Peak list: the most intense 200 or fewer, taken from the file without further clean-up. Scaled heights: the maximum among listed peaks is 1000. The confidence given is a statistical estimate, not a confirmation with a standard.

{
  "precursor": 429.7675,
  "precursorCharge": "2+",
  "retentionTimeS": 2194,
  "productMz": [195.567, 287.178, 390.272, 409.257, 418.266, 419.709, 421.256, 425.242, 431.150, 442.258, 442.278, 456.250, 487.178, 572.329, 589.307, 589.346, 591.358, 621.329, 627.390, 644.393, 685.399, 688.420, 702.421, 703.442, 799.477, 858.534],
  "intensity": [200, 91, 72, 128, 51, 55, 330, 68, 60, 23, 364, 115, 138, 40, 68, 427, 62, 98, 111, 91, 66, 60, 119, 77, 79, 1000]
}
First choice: RIFPIGR
Match probability: 0.99
Runners-up: none
Precursor error: -3.6 ppm | Matched intensity: 62% | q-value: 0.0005 | Observed mass: 857.520 Da | Order not shown by the fragments: P4-I5, G6-R7
What each peak is: 421.256 prec-NH3 2+ | 442.278 y4 | 572.329 y5-NH3 | 589.346 y5 | 627.390 b5 | 685.399 y6-NH3 | 702.421 y6 | 858.534 prec

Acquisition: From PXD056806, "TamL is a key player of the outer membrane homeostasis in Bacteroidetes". The sample was sourced from Flavobacterium johnsoniae. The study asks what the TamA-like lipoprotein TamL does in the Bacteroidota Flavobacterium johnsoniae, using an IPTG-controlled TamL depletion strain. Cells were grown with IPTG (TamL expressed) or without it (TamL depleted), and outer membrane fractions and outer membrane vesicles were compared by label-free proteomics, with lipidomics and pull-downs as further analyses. Experimental condition: medium: CYE medium. Digestion was done with trypsin. Run on timsTOF Pro.